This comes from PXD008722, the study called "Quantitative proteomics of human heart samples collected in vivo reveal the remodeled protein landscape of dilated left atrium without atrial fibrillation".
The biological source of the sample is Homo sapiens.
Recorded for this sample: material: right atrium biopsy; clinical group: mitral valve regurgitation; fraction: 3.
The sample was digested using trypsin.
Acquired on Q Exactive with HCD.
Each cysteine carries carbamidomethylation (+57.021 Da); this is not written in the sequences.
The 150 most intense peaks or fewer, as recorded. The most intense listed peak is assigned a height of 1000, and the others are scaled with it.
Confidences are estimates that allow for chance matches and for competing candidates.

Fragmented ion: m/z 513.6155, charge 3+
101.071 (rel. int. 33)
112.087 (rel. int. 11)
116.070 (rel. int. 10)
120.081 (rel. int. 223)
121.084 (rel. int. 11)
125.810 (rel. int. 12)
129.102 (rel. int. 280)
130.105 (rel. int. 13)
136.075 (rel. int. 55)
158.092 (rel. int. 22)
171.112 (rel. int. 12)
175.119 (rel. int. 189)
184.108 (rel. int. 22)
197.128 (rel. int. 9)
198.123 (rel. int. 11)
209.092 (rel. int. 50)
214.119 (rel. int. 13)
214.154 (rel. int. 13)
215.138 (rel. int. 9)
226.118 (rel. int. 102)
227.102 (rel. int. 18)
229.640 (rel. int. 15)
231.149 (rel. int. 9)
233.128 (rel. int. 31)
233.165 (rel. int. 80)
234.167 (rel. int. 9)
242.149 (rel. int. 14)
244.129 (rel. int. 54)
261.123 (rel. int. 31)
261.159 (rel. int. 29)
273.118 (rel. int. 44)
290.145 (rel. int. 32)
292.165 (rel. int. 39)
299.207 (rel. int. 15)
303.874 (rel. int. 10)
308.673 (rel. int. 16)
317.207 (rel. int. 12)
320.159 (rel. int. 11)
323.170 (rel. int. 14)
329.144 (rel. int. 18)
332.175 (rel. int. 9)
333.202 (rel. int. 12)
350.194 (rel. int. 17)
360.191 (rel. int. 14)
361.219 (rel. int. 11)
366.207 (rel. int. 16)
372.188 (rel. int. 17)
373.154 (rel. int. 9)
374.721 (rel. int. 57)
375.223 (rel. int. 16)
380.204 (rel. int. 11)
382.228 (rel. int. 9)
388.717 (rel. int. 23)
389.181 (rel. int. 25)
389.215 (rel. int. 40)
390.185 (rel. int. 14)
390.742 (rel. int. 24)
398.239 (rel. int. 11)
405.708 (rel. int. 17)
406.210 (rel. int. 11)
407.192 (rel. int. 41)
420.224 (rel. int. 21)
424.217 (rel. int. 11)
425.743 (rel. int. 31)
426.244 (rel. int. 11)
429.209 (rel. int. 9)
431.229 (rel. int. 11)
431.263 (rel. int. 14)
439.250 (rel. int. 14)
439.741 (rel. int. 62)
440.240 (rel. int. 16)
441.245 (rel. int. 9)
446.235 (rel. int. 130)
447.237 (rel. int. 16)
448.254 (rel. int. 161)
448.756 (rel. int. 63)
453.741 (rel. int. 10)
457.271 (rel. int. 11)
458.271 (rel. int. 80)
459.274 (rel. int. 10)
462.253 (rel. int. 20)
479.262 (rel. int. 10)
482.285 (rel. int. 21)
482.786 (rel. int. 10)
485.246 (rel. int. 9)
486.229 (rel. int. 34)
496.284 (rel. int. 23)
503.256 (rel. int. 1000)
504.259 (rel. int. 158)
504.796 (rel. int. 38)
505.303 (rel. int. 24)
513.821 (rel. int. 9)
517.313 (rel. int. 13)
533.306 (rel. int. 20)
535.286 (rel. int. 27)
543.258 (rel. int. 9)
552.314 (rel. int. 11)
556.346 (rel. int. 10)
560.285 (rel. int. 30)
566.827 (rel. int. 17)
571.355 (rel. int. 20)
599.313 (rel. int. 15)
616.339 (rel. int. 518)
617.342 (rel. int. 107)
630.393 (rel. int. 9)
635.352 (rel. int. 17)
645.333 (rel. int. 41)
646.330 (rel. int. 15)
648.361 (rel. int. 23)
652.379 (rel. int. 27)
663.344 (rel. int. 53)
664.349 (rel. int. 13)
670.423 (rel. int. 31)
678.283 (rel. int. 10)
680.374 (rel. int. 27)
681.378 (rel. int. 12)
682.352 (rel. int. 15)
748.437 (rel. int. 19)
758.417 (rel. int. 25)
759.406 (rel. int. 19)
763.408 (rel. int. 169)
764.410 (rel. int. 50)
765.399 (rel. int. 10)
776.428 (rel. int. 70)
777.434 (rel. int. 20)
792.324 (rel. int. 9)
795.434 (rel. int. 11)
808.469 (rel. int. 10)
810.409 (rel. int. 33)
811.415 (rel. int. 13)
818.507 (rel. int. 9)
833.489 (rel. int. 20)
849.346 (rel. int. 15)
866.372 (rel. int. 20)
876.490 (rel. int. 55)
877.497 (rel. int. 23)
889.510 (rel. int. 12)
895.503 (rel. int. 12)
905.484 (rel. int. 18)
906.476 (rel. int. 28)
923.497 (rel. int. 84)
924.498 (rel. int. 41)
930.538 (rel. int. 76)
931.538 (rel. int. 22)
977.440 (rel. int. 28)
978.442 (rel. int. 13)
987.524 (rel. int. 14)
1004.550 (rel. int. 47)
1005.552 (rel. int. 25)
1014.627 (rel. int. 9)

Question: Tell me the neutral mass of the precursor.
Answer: Evaluating 3 × (m/z − 1.00728) gives 1537.825 Da.

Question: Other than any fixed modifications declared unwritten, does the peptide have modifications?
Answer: No, none.

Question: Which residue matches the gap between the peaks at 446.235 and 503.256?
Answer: The observed gap, 57.021, agrees with the residue mass of glycine (G), 57.021.

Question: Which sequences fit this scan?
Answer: DKYKQLFLGGVDR (0.98)

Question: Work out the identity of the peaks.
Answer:
mz,ion
101.07,imm(Q)
112.09,imm(R-NH3)
120.08,imm(F)
121.08,imm(F) iso1
136.08,imm(Y)
158.09,y1-NH3
171.11,int(LG)
175.12,y1
214.12,int(GGV)
214.15,int(QL-CO)
226.12,b2-H2O
227.10,b2-NH3
233.17,int(LF-CO)
234.17,int(LF-CO) iso1
242.15,int(QL)
244.13,b2
261.16,int(LF)
273.12,y2-NH3
290.15,y2
292.17,int(KY)
308.67,y6 2+
323.17,b5-H2O 2+
329.14,int(GGVD)
332.18,b5 2+
372.19,y3-NH3
380.20,b6-NH3 2+
388.72,b6 2+
389.18,b3-H2O
389.22,y3
390.19,b3-H2O iso1
407.19,b3
420.22,int(YKQ)
429.21,y4-NH3
431.26,int(LFLG)
446.24,y4
447.24,y4 iso1
453.74,b7-NH3 2+
462.25,b7 2+
485.25,y5-H2O
486.23,y5-NH3
503.26,y5
504.26,y5 iso1
517.31,int(KQLF)
533.31,int(YKQL)
535.29,b4
566.83,y10 2+
599.31,y6-NH3
616.34,y6
617.34,y6 iso1
635.35,a5
645.33,b5-H2O
646.33,b5-H2O iso1
648.36,y11 2+
663.34,b5
664.35,b5 iso1
748.44,a6
758.42,b6-H2O
759.41,b6-NH3
763.41,y7
764.41,y7 iso1
776.43,b6
777.43,b6 iso1
876.49,y8
877.50,y8 iso1
895.50,a7
905.48,b7-H2O
906.48,b7-NH3
923.50,b7
924.50,b7 iso1
987.52,y9-NH3
1004.55,y9
1005.55,y9 iso1